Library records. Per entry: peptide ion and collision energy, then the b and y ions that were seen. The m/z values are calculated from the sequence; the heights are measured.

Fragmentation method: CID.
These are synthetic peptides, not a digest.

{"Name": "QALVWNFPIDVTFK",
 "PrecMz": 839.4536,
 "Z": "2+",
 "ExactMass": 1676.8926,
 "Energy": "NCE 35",
 "peakList": {"294.181": [2.9, "y2"], "313.187": [16.4, "b3"], "395.229": [26.4, "y3"], "410.234": [0.6, "y7(2+)"], "412.255": [12.5, "b4"], "483.768": [0.6, "y8(2+)"], "494.297": [9.6, "y4"], "598.335": [6.4, "b5"], "609.324": [8.7, "y5"], "633.830": [5.8, "y10(2+)"], "683.364": [3.2, "y11(2+)"], "712.378": [7.2, "b6"], "722.408": [1.0, "y6"], "739.906": [4.8, "y12(2+)"], "775.424": [1.5, "y13(2+)"], "819.461": [80.9, "y7"], "859.446": [6.3, "b7"], "956.499": [0.7, "b8"], "966.529": [51.6, "y8"], "1069.583": [1.9, "b9"], "1080.572": [68.0, "y9"], "1184.610": [3.5, "b10"], "1266.652": [100.0, "y10"], "1283.678": [5.1, "b11"], "1365.720": [24.7, "y11"], "1384.726": [1.5, "b12"], "1478.804": [5.9, "y12"], "1531.794": [1.4, "b13"], "1549.841": [0.5, "y13"]}}

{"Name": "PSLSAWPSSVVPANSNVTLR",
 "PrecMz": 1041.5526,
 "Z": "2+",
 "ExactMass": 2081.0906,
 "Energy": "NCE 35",
 "peakList": {"298.176": [0.3, "b3"], "385.208": [0.9, "b4"], "389.251": [2.6, "y3"], "456.245": [2.6, "b5"], "488.319": [0.3, "y4"], "585.336": [0.9, "y11(2+)"], "602.362": [1.4, "y5"], "642.325": [22.5, "b6"], "672.367": [0.6, "y13(2+)"], "689.394": [2.5, "y6"], "720.894": [4.2, "y14(2+)"], "739.377": [2.3, "b7"], "803.437": [2.3, "y7"], "813.934": [11.1, "y15(2+)"], "826.409": [1.2, "b8"], "849.452": [0.9, "y16(2+)"], "874.474": [1.4, "y8"], "913.441": [2.7, "b9"], "949.510": [6.3, "y18(2+)"], "971.527": [72.3, "y9"], "1012.510": [10.5, "b10"], "1070.595": [22.4, "y10"], "1111.578": [25.0, "b11"], "1169.664": [6.6, "y11"], "1208.631": [0.8, "b12"], "1256.696": [3.7, "y12"], "1279.668": [4.7, "b13"], "1343.728": [6.2, "y13"], "1393.711": [1.2, "b14"], "1440.781": [100.0, "y14"], "1480.743": [0.6, "b15"], "1594.786": [0.6, "b16"], "1626.860": [8.2, "y15"], "1693.854": [1.0, "b17"], "1697.897": [2.4, "y16"], "1784.929": [1.0, "y17"], "1794.902": [0.4, "b18"], "1907.986": [1.3, "b19"], "1985.045": [0.1, "y19"]}}

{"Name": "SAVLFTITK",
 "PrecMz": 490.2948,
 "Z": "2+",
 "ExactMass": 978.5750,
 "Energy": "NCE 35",
 "peakList": {"147.113": [1.4, "y1"], "159.076": [16.1, "b2"], "248.160": [6.5, "y2"], "258.145": [52.2, "b3"], "305.184": [0.1, "y5(2+)"], "361.245": [6.4, "y3"], "371.229": [31.9, "b4"], "411.260": [55.2, "y7(2+)"], "446.779": [1.5, "y8(2+)"], "462.292": [24.9, "y4"], "518.297": [13.4, "b5"], "609.361": [93.0, "y5"], "619.345": [4.2, "b6"], "722.445": [100.0, "y6"], "732.429": [3.6, "b7"], "821.513": [67.4, "y7"], "833.477": [3.9, "b8"], "892.550": [0.6, "y8"]}}

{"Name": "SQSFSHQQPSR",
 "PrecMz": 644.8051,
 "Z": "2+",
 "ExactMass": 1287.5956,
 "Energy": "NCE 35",
 "peakList": {"216.098": [15.4, "b2"], "262.151": [2.6, "y2"], "303.130": [8.1, "b3"], "308.164": [0.2, "y5(2+)"], "337.648": [0.8, "b6(2+)"], "359.204": [77.2, "y3"], "376.694": [5.9, "y6(2+)"], "401.678": [0.1, "b7(2+)"], "420.210": [3.6, "y7(2+)"], "450.198": [2.3, "b4"], "487.262": [45.8, "y4"], "493.744": [12.7, "y8(2+)"], "514.233": [0.3, "b9(2+)"], "537.230": [100.0, "b5"], "537.260": [100.0, "y9(2+)"], "601.289": [4.1, "y10(2+)"], "615.321": [59.9, "y5"], "674.289": [18.5, "b6"], "752.380": [49.5, "y6"], "802.348": [36.7, "b7"], "839.412": [65.4, "y7"], "930.406": [66.6, "b8"], "986.480": [22.6, "y8"], "1027.459": [1.3, "b9"], "1073.512": [45.5, "y9"], "1114.491": [3.3, "b10"]}}

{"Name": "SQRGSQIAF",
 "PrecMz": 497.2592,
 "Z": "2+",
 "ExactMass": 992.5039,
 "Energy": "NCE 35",
 "peakList": {"166.086": [14.8, "y1"], "215.114": [0.1, "b4(2+)"], "216.098": [1.2, "b2"], "237.123": [21.7, "y2"], "258.630": [0.1, "b5(2+)"], "322.659": [0.5, "b6(2+)"], "350.207": [5.1, "y3"], "372.199": [3.2, "b3"], "379.201": [11.9, "b7(2+)"], "389.714": [0.3, "y7(2+)"], "414.720": [100.0, "b8(2+)"], "429.220": [1.0, "b4"], "453.743": [0.3, "y8(2+)"], "478.266": [1.9, "y4"], "516.253": [2.1, "b5"], "565.298": [0.2, "y5"], "622.320": [1.1, "y6"], "644.311": [10.4, "b6"], "757.395": [38.1, "b7"], "778.421": [2.3, "y7"], "828.432": [25.3, "b8"], "906.479": [0.1, "y8"]}}

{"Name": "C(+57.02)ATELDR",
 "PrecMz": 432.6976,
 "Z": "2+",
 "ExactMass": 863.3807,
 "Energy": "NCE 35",
 "peakList": {"175.119": [23.5, "y1"], "232.075": [39.5, "b2"], "290.146": [13.0, "y2"], "317.164": [8.4, "y5(2+)"], "333.123": [18.7, "b3"], "403.230": [32.9, "y3"], "462.165": [6.3, "b4"], "532.273": [32.1, "y4"], "575.249": [6.2, "b5"], "633.320": [100.0, "y5"], "690.276": [8.9, "b6"], "704.357": [3.0, "y6"]}}

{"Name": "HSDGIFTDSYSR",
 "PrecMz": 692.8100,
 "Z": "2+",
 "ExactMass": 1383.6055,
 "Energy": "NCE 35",
 "peakList": {"225.098": [18.8, "b2"], "262.151": [1.9, "y2"], "329.153": [0.2, "b6(2+)"], "340.125": [13.0, "b3"], "397.147": [4.9, "b4"], "425.214": [3.5, "y3"], "437.190": [0.4, "b8(2+)"], "438.198": [0.5, "y7(2+)"], "480.707": [0.8, "b9(2+)"], "510.231": [39.1, "b5"], "512.246": [79.2, "y4"], "523.251": [0.7, "y9(2+)"], "562.238": [0.6, "b10(2+)"], "627.273": [11.2, "y5"], "657.299": [16.0, "b6"], "728.321": [27.9, "y6"], "758.347": [5.4, "b7"], "873.374": [43.1, "b8"], "875.389": [100.0, "y7"], "960.406": [2.5, "b9"], "988.473": [10.2, "y8"], "1045.495": [58.7, "y9"], "1123.469": [2.6, "b10"], "1160.522": [77.7, "y10"], "1210.501": [2.6, "b11"], "1247.554": [55.4, "y11"]}}

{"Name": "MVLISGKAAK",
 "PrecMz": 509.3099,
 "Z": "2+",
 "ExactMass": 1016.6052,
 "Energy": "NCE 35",
 "peakList": {"147.113": [1.2, "y1"], "218.150": [1.8, "y2"], "231.116": [45.9, "b2"], "281.171": [1.1, "y6(2+)"], "289.187": [5.1, "y3"], "337.713": [1.0, "y7(2+)"], "344.200": [40.6, "b3"], "365.220": [0.2, "b7(2+)"], "394.255": [64.4, "y8(2+)"], "417.282": [2.0, "y4"], "436.257": [0.7, "b9(2+)"], "443.790": [15.1, "y9(2+)"], "457.284": [9.3, "b4"], "474.303": [21.8, "y5"], "544.316": [6.7, "b5"], "561.336": [80.9, "y6"], "601.338": [1.0, "b6"], "674.420": [64.5, "y7"], "729.433": [3.5, "b7"], "787.504": [100.0, "y8"], "800.470": [2.9, "b8"], "871.507": [10.1, "b9"], "886.572": [5.9, "y9"]}}